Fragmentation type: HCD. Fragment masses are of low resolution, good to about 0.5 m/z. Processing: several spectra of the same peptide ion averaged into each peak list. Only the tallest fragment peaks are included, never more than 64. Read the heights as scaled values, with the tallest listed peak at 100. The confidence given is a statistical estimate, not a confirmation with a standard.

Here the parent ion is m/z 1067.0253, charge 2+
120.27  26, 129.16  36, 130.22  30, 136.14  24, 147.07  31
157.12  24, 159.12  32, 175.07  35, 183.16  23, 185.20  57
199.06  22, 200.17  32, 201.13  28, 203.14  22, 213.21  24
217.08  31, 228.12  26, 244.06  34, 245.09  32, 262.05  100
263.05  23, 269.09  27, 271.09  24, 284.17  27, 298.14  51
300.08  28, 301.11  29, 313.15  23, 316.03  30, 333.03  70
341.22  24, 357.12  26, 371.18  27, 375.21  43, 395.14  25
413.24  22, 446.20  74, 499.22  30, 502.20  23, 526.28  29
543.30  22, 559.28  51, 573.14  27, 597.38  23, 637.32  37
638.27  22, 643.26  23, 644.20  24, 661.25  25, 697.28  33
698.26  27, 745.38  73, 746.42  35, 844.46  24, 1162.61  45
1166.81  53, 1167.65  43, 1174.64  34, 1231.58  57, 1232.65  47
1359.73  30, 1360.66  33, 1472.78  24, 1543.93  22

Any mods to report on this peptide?
Yes, namely oxidation on M1.

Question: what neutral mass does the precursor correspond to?
Applying (m/z − 1.00728) × 2 yields 2132.036 Da.

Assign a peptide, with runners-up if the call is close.
M[Oxidation]NAEGAALQGSGWVWLALDK
Est. probability: 99%

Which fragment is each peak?
262.05 (y2 or b2) | 446.20 (y4) | 745.38 (y6) | 333.03 (b3) | 1231.58 (y11) | 559.28 (y5) | 1232.65 (y11 M+1) | 375.21 (y3) | 746.42 (y6 M+1) | 1174.64 (y10) | 244.06 (b2-H2O) | 159.12 (immonium W) | 147.07 (y1) | 1359.73 (y12) | 316.03 (b3-NH3) | 573.14 (b6-NH3) | 357.12 (y3-H2O) | 661.25 (b7) | 644.20 (b7-NH3) | 1472.78 (y13) | 844.46 (y7) | 502.20 (b5-NH3) | 643.26 (b7-H2O) | 1543.93 (y14)

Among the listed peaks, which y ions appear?
y1, y3, y4, y5, y6, y7, y10, y11, y12, y13 and y14.

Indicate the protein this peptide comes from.
Superoxide dismutase [Mn] 3.1, mitochondrial (SODA.4, P09233), residues 147 to 166; number of other genes with the same peptide: 3.

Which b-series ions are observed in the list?
b3 and b7.

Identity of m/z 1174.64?
The peak at m/z 1174.64 comes from y10, that is, the last 10 residues (SGWVWLALDK), charge 1+.